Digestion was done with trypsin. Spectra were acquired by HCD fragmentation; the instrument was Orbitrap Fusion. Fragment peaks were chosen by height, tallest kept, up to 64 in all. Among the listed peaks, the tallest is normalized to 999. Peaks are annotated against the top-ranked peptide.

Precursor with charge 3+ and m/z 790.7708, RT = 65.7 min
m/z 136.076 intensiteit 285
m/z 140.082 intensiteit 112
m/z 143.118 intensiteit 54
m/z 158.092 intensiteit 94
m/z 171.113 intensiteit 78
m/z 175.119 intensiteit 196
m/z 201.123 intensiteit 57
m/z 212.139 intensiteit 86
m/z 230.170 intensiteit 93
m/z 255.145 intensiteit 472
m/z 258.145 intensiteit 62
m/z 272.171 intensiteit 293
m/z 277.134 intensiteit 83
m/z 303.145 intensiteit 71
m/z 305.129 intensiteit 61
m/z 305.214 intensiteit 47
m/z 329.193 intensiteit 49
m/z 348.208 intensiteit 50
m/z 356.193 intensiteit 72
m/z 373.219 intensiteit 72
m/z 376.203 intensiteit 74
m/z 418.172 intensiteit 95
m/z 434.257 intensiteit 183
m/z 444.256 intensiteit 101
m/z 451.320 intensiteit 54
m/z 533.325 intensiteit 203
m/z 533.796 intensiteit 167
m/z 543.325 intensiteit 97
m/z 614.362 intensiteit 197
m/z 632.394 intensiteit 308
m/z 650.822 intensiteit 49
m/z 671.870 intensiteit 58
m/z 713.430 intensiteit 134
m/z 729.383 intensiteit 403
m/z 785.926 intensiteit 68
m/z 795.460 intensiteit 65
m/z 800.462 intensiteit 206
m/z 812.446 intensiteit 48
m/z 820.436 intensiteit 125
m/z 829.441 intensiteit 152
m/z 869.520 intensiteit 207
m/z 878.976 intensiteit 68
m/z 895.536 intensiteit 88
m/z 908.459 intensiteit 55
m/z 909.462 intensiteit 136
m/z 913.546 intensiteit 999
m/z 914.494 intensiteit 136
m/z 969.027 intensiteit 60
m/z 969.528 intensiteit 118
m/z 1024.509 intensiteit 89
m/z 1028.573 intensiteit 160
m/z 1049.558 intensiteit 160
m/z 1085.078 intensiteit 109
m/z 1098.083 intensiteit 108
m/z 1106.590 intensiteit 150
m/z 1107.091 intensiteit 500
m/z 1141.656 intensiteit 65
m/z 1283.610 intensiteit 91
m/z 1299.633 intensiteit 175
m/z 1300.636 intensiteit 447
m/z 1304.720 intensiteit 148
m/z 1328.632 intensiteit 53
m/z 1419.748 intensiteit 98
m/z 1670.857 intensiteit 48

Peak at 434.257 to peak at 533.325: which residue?
Observed difference: 99.068. Matching residue: valine (V). Residue mass: 99.068.

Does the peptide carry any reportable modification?
Yes: a TMTpro tag on the N-terminus.

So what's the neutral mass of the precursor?
2369.291 Da, where the mass equals 3 times (m/z − 1.00728).

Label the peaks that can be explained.
y(1) +R 175.119, y(2) +P 272.171, y(3) +T 373.219, y(4) +A 444.256, y(5) +V 543.325, y(6) +A 614.362, y(7) +V 713.430, y(8) +S 800.462, y(9) +I 913.546, y(10) +D 1028.573, y(11) +I 1141.656, y(12) +Y 1304.720, y(13) +D 1419.748, y(17)^2 969.027, b(1) +(+304.21)-E 434.257, b(2) +V 533.325, b(3) +V 632.394, b(4) +Y 795.460, b(6)^2 +RD 533.796, b(8)^2 +YI 671.870, b(9)^2 +D 729.383, b(10)^2 +I 785.926, b(11)^2 +S 829.441, b(12)^2 +V 878.976, b(13)^2 +A 914.494, y(1)-NH3 158.092, y(2)-NH3 255.145, y(3)-NH3 356.193, y(9)-H2O 895.536, b(6)-NH3 1049.558, b(11)-H2O^2 820.436, int VA-CO 143.118, int VA 171.113, int IS 201.123, int SVA 258.145, Y immonium 136.076, tag ion 305.214, y(17)^2 M+1 969.528

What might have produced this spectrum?
(+304.21)-EVVYRDYIDISVAVATPR
Match probability: 0.99

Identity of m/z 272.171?
The signal at m/z 272.171 is annotated y(2): the last 2 residues (PR), charge 1+.

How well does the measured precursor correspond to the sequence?
The theoretical value, m/z 790.7711, yields a relative error of -0.4 ppm.

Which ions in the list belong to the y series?
y1, y2, y3, y4, y5, y6, y7, y8, y9, y10, y11, y12, y13 and y17.

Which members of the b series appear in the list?
b1, b2, b3, b4, b6, b8, b9, b10, b11, b12 and b13.